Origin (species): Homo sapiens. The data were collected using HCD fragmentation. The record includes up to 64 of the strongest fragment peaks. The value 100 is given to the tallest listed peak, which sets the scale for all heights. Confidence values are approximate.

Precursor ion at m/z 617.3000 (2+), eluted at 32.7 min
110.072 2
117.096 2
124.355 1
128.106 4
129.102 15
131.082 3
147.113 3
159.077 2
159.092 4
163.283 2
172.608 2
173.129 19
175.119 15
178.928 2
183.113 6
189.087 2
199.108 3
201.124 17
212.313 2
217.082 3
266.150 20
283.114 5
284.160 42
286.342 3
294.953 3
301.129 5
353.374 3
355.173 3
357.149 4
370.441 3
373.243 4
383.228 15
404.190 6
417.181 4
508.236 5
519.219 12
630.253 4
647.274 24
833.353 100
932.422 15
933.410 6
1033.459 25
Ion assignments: Imm-W (159.092), a2 (173.129), y1 (175.119), b2-H2O (183.113), b2 (201.124), b3-H2O (284.160), b4-H2O (383.228), y3 (404.190), y6²⁺ (417.181), y8-H2O²⁺ (508.236), y4 (519.219), y5-NH3 (630.253), y5 (647.274), y6 (833.353), y7 (932.422)
Call: VTTVWQDNDR [99%]
Modifications: none | Elemental formula: C52H80N16O19 | Bond coverage: 7 of 9 | Protein: Tyrosine-protein phosphatase non-receptor type 12 (PTPN12, Q05209) | Location: 377-386 | Residues whose order the peaks leave open: V1-T2, N8-D9